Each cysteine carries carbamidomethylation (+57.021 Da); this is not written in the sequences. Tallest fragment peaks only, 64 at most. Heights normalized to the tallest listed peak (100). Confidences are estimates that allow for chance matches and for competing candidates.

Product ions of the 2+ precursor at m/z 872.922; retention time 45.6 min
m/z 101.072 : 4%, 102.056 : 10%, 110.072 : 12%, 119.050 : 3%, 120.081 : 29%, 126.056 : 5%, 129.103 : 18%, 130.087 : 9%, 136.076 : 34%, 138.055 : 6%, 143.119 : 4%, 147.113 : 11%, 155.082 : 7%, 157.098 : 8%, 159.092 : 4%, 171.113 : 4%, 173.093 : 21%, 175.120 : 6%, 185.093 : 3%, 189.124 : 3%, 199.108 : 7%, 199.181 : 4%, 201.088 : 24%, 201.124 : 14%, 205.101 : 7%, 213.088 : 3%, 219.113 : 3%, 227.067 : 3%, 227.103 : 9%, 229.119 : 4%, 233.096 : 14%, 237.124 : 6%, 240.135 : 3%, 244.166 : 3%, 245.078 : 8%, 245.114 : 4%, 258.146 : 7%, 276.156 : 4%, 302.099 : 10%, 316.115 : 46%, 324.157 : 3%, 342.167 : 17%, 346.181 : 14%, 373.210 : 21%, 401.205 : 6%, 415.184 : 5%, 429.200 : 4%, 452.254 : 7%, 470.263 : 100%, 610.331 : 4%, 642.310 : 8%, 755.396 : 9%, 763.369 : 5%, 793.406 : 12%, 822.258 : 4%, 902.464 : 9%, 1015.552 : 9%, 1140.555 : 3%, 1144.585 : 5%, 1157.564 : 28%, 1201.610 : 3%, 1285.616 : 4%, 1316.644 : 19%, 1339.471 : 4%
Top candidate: AEDLN(+0.98)GELFLGDPPEK, probability 99%
Mods: deamidation on N5
Monoisotopic mass: 1743.8203 Da
Share of listed intensity explained: 66%
Species: Homo sapiens
Residues whose order the peaks leave open: A1-E2, G11-D12
Interpreted peaks: y1 +K = 147.11; y2 +E = 276.16; y3 +P = 373.21; y4 +P = 470.26; y6 +GD = 642.31; y7 +L = 755.40; y8 +F = 902.46; y9 +L = 1015.55; y10 +E = 1144.59; y11 +G = 1201.61; y12 +N(+0.98) = 1316.64; b2 +AE = 201.09; b3 +D = 316.12; b4 +L = 429.20; y1-H2O = 129.10; y1-NH3 = 130.09; y2-H2O = 258.15; y4-H2O = 452.25; a2 = 173.09; a4 = 401.21; int LG-CO = 143.12; int LG = 171.11; int DP-CO = 185.09; int PE-CO = 199.11; int DL-CO = 201.12; int DP = 213.09; int ED-H2O = 227.07; int PE = 227.10; int DL = 229.12; int ED = 245.08; int N(+0.98)GE = 302.10; int PPE = 324.16; int LN(+0.98)GE = 415.18; imm(E) = 102.06; imm(F) = 120.08

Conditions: The biological material was derived from Homo sapiens. Recorded for this sample: material: cerebrospinal fluid; extract: strong anion exchange eluate, 0.8 M NaCl, chondroitinase ABC; method: Q Exactive, HCD. Fragmentation was carried out by HCD.